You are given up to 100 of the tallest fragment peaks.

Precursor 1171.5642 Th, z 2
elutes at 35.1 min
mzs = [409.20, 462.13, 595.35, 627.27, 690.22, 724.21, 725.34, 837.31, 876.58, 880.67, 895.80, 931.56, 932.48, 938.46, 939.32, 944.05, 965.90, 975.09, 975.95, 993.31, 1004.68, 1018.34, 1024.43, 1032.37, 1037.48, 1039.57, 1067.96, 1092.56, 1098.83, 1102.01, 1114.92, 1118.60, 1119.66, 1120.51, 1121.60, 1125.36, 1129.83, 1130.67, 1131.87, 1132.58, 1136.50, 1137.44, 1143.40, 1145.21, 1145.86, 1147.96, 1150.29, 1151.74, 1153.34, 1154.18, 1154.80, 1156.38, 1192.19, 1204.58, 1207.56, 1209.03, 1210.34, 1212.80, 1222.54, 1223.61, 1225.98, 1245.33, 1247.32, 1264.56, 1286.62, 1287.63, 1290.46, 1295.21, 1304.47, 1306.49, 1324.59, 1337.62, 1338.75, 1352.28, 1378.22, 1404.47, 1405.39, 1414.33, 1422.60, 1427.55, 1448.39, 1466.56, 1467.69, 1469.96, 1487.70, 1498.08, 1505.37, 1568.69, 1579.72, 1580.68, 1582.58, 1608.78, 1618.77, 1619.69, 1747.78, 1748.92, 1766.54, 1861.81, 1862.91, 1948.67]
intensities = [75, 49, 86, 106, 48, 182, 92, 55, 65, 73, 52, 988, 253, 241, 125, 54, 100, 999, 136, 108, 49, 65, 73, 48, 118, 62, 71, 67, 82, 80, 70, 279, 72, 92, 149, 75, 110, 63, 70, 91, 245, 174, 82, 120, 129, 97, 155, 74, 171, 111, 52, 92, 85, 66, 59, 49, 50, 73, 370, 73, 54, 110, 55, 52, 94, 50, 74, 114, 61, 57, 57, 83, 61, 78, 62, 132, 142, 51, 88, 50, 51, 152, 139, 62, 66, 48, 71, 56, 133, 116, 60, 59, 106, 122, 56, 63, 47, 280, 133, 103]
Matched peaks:
* 409.20 = y3 +DFK
* 595.35 = y5 +GE
* 724.21 = y6 +E
* 837.31 = y7 +I
* 938.46 = y8 +T
* 1037.48 = y9 +V
* 1222.54 = y11 +GQ
* 1337.62 = y12 +D
* 1466.56 = y13 +E
* 1579.72 = y14 +I
* 1861.81 = y17 +PGQ
* 931.56 = y17++
* 975.09 = y18++ +S
* 1024.43 = y19++ +V
* 1120.51 = b10
* 1618.77 = b15
* 1204.58 = y11-H2O
* 965.90 = y18-H2O++
* 1487.70 = b14-H2O
* 1092.56 = a10
* 725.34 = y6 iso1
* 939.32 = y8 iso1
* 1223.61 = y11 iso1
* 1338.75 = y12 iso1
* 1467.69 = y13 iso1
* 1580.68 = y14 iso1
* 1619.69 = b15 iso1
* 1862.91 = y17 iso1
First choice: FFVSPGQIEDGQVTIEGEDFK [very high, 99%]
Modifications: none | Theoretical neutral mass: 2341.1114 Da | Error: +1.0 ppm | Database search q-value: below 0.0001 | Order taken from the database: P5-Q7, G11-Q12, G17-E18, D19-K21

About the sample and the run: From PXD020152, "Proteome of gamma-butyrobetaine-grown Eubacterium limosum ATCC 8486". The biological material was derived from Eubacterium limosum. Cells lysed (RIPA, urea/thiourea), TCA precipitated, reduced, alkylated, trypsin digested; online 2D LC (high-pH C18 in 8 fractions, then low-pH C18) on Orbitrap Fusion, data-dependent MS/MS. Sample details: strain: ATCC 8486; genome: CP019962.1; material: cells; treatment: gamma-butyrobetaine as growth substrate; dose: 50 mM; medium: defined anaerobic low salt medium. Digestion of the proteins employed trypsin. Which instrument? Orbitrap Fusion. Fragments were measured at unit resolution, so match them within 0.5 m/z.